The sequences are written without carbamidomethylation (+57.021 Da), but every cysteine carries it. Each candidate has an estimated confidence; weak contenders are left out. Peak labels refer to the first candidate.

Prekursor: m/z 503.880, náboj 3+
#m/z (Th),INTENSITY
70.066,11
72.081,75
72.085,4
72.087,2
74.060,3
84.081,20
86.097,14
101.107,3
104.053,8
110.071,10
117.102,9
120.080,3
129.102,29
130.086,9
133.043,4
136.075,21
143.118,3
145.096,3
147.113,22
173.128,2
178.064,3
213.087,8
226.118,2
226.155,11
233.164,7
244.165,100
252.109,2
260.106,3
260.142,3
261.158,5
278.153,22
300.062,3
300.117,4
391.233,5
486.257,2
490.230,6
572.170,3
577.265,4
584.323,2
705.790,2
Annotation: 70.066 [immonium P] | 72.081 [immonium V] | 74.060 [y1++] | 84.081 [immonium K-NH3] | 101.107 [immonium K] | 104.053 [immonium M] | 110.071 [immonium H] | 129.102 [y1-H2O+] | 130.086 [y1-NH3+] | 133.043 [immonium C(cam)] | 136.075 [immonium Y] | 147.113 [y1+] | 213.087 [int PD] | 252.109 [int NH] | 260.106 [b2+] | 260.142 [y2-H2O+] | 278.153 [y2+] | 300.117 [int SPD] | 490.230 [y4+] | 572.170 [int CCNH] | 577.265 [y5+]
Proposed sequence: VCCNHYVSPDMK, confident
Elemental formula: C62H96N18O20S3
Monoisotopic mass: 1508.6210 Da
Share of listed intensity explained: 59%
Cleavages seen: 5 of 11
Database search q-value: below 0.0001
Protein: RanBD1 domain-containing protein (TRIADDRAFT_6846, B3RJL7)
Measured neutral mass: 1508.618 Da
Residues the ladder does not order: V1-C2, C3-V7, P9-D10

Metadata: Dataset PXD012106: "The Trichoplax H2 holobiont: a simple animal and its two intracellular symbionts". The sample under study is from Trichoplax sp. H2. Experimental condition: material: whole animals. The proteins underwent trypsin digestion. MS2 spectra: HCD, acquired on Q Exactive.